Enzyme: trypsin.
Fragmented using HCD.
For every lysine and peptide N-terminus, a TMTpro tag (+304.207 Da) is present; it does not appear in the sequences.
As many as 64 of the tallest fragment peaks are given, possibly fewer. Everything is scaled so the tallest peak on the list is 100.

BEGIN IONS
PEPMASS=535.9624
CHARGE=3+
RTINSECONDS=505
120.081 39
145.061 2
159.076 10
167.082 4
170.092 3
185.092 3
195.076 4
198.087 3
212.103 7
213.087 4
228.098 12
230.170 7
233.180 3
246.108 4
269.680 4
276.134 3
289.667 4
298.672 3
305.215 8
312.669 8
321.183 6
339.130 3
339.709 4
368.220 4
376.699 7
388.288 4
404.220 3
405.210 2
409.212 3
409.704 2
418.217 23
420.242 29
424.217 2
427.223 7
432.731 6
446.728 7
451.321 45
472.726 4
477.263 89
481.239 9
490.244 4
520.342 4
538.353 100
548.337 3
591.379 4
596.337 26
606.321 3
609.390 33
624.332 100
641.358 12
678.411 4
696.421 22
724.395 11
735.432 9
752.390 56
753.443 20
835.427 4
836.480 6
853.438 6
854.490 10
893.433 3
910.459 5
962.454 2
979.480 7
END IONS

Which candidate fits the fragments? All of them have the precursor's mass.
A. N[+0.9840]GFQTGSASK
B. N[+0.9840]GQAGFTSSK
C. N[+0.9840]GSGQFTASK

Best fit: A

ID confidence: 0.99
Ion assignments:
120.081  immonium F
145.061  GS internal
159.076  TG internal
228.098  TGS-H2O internal
246.108  TGS internal
269.680  y2++
276.134  FQ internal
305.215  whole tag
339.709  y4-H2O++
368.220  y5-H2O++
420.242  b1
451.321  y1
477.263  b2
520.342  y2-H2O
538.353  y2
591.379  y3-H2O
596.337  a3
606.321  b3-H2O
609.390  y3
624.332  b3
678.411  y4-H2O
696.421  y4
724.395  a4
735.432  y5-H2O
752.390  b4
753.443  y5
835.427  b5-H2O
836.480  y6-H2O
853.438  b5
854.490  y6
893.433  b6-NH3
910.459  b6
979.480  b7-H2O